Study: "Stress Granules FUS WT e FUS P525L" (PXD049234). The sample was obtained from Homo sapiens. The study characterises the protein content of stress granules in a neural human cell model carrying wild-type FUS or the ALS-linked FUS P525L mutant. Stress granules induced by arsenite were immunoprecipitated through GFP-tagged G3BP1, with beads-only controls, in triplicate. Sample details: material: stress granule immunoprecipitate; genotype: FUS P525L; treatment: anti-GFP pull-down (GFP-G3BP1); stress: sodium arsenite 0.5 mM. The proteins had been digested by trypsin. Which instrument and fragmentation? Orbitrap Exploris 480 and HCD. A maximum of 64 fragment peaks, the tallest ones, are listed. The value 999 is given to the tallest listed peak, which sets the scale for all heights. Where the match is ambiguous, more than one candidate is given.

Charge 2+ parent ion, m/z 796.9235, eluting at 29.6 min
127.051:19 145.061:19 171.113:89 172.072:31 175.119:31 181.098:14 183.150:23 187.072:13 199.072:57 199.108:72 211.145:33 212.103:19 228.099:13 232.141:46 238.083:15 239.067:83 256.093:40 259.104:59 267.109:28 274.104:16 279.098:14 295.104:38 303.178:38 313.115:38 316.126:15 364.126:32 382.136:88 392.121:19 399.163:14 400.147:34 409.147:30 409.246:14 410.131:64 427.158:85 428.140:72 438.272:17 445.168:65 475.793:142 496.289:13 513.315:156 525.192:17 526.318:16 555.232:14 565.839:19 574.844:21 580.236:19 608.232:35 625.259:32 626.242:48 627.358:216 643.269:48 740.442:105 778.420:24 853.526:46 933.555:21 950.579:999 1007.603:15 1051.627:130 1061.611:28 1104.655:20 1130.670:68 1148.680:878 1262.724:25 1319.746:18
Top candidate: EGSGNPTPLINPLAGR
Confidence: near certain
Mods: none | Elemental formula: C68H113N21O23 | Calculated monoisotopic mass: 1591.8318 Da | Precursor mass error: +0.4 ppm | Backbone bonds with an ion: 13 of 15 | Species: Homo sapiens | Measured neutral mass: 1591.832 Da
Assignments: 127.051 [int(GS-H2O)], 145.061 [int(GS)], 171.113 [int(PT-CO)], 172.072 [int(GN)], 175.119 [y1], 181.098 [int(PT-H2O)], 183.150 [int(PL-CO)], 187.072 [b2], 199.108 [int(PT)], 211.145 [int(PL)], 212.103 [int(NP)], 232.141 [y2], 256.093 [b3-H2O], 259.104 [int(SGN)], 274.104 [b3], 303.178 [y3], 313.115 [b4-H2O], 316.126 [int(GSGN)], 409.246 [int(PTPL)], 427.158 [b5-H2O], 428.140 [b5-NH3], 438.272 [int(PLIN)], 445.168 [b5], 475.793 [y9++], 496.289 [y5-NH3], 513.315 [y5], 525.192 [b6-NH3], 526.318 [y10++], 565.839 [y11-H2O++], 574.844 [y11++], 625.259 [b7-H2O], 626.242 [b7-NH3], 627.358 [y6], 643.269 [b7], 740.442 [y7], 853.526 [y8], 933.555 [y9-NH3], 950.579 [y9], 1051.627 [y10], 1130.670 [y11-H2O], 1148.680 [y11], 1262.724 [y12], 1319.746 [y13]